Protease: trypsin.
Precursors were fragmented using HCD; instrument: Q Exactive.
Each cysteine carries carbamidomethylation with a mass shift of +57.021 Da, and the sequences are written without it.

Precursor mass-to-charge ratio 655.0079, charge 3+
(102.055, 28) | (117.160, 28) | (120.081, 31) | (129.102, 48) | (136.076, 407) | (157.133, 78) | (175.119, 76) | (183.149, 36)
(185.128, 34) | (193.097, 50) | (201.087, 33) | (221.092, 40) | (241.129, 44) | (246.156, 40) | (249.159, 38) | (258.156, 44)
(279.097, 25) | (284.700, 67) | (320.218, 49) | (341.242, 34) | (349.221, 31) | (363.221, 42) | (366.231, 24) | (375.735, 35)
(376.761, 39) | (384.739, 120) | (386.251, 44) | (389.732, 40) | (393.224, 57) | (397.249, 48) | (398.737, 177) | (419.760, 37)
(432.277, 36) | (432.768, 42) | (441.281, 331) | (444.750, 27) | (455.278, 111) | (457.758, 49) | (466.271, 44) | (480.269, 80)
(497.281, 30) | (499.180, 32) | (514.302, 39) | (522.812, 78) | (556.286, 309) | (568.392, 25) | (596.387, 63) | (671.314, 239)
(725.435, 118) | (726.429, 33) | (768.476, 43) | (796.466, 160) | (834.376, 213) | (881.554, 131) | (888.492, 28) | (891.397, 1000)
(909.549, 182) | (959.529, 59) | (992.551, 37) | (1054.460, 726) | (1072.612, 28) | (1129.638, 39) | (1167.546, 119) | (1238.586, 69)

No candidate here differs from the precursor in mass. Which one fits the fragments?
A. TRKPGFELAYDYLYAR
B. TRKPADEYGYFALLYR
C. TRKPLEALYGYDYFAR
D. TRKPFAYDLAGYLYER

C - TRKPLEALYGYDYFAR. Ion types: b and y; matched: 4 for A, 3 for B, 21 for C and 3 for D.

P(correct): 99%
Peak assignments: y7 (891.397) | y8 (1054.460) | Y immonium (136.076) | y4 (556.286) | y5 (671.314) | y6 (834.376) | b8 (909.549) | b7^2 (398.737) | b7 (796.466) | a8 (881.554) | y9 (1167.546) | b6 (725.435) | b8^2 (455.278) | int AL-CO (157.133) | y1 (175.119) | y10 (1238.586) | b5 (596.387) | y3 (393.224) | int YG-CO (193.097) | b2 (258.156) | b3 (386.251) | b2-NH3 (241.129) | a7 (768.476) | b6^2 (363.221) | b7-H2O^2 (389.732) | int YG (221.092) | y2 (246.156) | b10 (1129.638) | int AL (185.128) | int EA (201.087) | int YGYD (499.180) | F immonium (120.081) | E immonium (102.055) | b9 (1072.612) | int YD (279.097) | a5 (568.392)